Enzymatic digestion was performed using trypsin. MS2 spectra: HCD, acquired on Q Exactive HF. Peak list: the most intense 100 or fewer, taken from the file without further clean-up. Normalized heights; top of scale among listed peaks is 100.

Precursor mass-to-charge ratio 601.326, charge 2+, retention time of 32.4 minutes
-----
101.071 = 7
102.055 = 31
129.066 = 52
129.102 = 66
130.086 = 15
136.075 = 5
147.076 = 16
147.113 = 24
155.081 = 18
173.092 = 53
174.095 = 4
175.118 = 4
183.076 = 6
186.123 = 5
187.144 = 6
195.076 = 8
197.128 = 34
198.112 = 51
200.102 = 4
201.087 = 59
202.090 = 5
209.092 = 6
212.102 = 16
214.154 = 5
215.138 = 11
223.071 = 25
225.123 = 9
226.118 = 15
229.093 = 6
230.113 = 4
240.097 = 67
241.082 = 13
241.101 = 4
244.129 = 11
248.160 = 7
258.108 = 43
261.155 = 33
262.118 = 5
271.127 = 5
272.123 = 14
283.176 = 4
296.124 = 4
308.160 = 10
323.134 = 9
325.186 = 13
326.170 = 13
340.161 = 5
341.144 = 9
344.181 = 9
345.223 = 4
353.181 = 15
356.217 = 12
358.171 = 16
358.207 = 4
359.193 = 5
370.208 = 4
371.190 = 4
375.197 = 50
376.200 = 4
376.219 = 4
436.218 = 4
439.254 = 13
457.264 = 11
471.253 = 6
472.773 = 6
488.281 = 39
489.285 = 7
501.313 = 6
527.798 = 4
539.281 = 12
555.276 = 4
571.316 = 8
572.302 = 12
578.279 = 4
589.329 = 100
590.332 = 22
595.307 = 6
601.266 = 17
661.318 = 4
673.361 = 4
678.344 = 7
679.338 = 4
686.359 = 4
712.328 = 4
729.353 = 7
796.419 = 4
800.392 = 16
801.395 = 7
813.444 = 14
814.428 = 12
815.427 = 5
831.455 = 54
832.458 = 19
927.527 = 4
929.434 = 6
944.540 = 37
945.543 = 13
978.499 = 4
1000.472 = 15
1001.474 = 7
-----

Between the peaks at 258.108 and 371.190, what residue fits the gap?
Here the gap is 113.082, a match for leucine or isoleucine (L/I) with its residue mass of 113.084.

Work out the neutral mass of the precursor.
That works out to 1200.637 Da: (m/z − 1.00728) × 2.

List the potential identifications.
EQIK[Glutaryl]TLNNK, fairly confident, 90%

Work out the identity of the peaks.
| m/z | ion |
|---|---|
| 589.329 | y5 |
| 240.097 | b2-H2O |
| 129.102 | y1-H2O |
| 831.455 | y6 |
| 375.197 | y3 |
| 258.108 | b2 |
| 488.281 | y4 |
| 944.540 | y7 |
| 197.128 | internal TL-H2O |
| 261.155 | y2 |
| 102.055 | a1 |
| 147.113 | y1 |
| 590.332 | y5 13C |
| 832.458 | y6 13C |
| 358.171 | y3-NH3 |
| 353.181 | b3-H2O |
| 130.086 | y1-NH3 |
| 813.444 | y6-H2O |
| 241.082 | b2-NH3 |
| 945.543 | y7 13C |
| 439.254 | internal IK[Glutaryl]T-H2O |
| 326.170 | internal K[Glutaryl]T-H2O |
| 814.428 | y6-NH3 |
| 572.302 | y5-NH3 |
| 356.217 | internal IK[Glutaryl] |
| 457.264 | internal IK[Glutaryl]T |
| 215.138 | internal TL |
| 244.129 | y2-NH3 |
| 344.181 | internal K[Glutaryl]T |
| 571.316 | y5-H2O |
| 489.285 | y4 13C |
| 101.071 | immonium Q |
| 187.144 | internal TL-CO |
| 472.773 | y7^2 |
| 595.307 | b4-H2O |
| 471.253 | b7^2 |
| 229.093 | internal NN |
| 815.427 | y6-NH3 13C |
| 241.101 | b2-H2O 13C |
| 230.113 | a2 |
| 371.190 | b3 |
| 376.200 | y3 13C |
| 527.798 | y8-H2O^2 |

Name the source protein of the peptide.
Keratin, type II cytoskeletal 75 (Krt75, Q8BGZ7), residues 152 to 160 (other genes whose proteins hold it: 16).

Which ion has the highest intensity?
Identity of m/z 589.329: y5 - the last 5 residues (TLNNK), charge 1+.

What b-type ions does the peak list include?
b2, b3 and b7.

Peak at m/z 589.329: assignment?
At m/z 589.329 the ion is y5, which denotes the last 5 residues (TLNNK), charge 1+.